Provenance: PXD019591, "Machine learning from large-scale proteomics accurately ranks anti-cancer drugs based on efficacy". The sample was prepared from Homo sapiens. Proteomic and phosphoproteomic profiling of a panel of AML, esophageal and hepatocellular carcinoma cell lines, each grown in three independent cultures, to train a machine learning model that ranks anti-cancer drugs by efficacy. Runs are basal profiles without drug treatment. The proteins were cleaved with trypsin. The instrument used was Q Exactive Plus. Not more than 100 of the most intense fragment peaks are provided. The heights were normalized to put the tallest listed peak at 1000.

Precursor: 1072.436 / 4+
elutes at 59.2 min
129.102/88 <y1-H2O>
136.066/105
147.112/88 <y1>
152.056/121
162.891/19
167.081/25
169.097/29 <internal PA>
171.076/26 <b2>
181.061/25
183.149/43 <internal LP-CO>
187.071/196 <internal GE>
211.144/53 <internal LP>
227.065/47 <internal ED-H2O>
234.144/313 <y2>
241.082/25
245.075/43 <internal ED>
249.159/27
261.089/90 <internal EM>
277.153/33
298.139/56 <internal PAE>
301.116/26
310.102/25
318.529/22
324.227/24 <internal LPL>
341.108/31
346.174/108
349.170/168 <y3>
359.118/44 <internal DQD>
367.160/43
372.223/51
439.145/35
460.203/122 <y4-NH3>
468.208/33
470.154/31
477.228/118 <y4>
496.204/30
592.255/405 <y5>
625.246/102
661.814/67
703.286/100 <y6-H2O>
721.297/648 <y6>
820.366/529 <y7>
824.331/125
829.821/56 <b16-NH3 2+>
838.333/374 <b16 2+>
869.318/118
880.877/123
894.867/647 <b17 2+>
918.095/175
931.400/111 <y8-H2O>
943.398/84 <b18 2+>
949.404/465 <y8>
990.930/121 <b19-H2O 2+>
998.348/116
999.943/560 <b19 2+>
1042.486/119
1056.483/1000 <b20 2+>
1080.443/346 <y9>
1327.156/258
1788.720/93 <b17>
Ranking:
1) (ac)-AGEGDQQDAAHNMGNHLPLLPAES(ph)EEEDEMEVEDQDSK	90%
Modifications: acetylation on the N-terminus and phosphorylation on S24 | Chemical formula: C170H261N48O76PS2 | Matched intensity: 78% | Bonds covered: 15 of 37 | From protein: Protein cereblon (CRBN, Q96SW2) | Location: 2-39 | Residues the ladder does not order: A1-G2, E3-H16, P21-E29